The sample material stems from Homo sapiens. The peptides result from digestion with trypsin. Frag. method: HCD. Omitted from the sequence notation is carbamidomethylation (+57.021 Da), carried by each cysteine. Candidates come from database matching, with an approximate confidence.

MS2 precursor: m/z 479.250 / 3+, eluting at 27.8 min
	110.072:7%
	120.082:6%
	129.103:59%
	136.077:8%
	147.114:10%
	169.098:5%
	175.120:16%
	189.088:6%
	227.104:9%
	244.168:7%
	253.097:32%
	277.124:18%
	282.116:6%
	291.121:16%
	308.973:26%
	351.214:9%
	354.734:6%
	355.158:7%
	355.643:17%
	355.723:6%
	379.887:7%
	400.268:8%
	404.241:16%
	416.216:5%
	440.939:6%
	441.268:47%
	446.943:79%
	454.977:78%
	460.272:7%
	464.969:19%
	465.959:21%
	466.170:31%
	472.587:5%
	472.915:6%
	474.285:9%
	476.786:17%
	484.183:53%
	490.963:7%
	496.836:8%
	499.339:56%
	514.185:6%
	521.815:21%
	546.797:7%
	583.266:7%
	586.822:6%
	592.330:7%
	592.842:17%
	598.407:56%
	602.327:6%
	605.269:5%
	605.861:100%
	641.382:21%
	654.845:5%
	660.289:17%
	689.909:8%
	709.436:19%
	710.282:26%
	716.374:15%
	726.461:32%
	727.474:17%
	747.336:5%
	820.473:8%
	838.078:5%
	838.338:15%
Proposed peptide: N[Deamidated]HGSSPEQVVRPK
P(correct): 99%
Modified residues: deamidation on N1 | Intensity explained: 40% | Bonds covered: 9 of 12 | Protein match: E3 ubiquitin-protein ligase Praja-2 (PJA2, O43164) | Position in protein: 305-317 | Protein's organism: Homo sapiens | Observed mass: 1434.728 Da | Order taken from the database: N1-H2, G3-S5
Fragment ions:
- imm H, 110.07
- y1-H2O, 129.10
- y1, 147.11
- y2, 244.17
- b2, 253.10
- b6-H2O++, 282.12
- b6++, 291.12
- b7++, 355.64
- y3, 400.27
- b5-H2O, 466.17
- y8++, 476.79
- b5, 484.18
- y4, 499.34
- y11++, 592.33
- y5, 598.41
- y6-NH3, 709.44
- b7, 710.28
- y6, 726.46
- b8, 838.34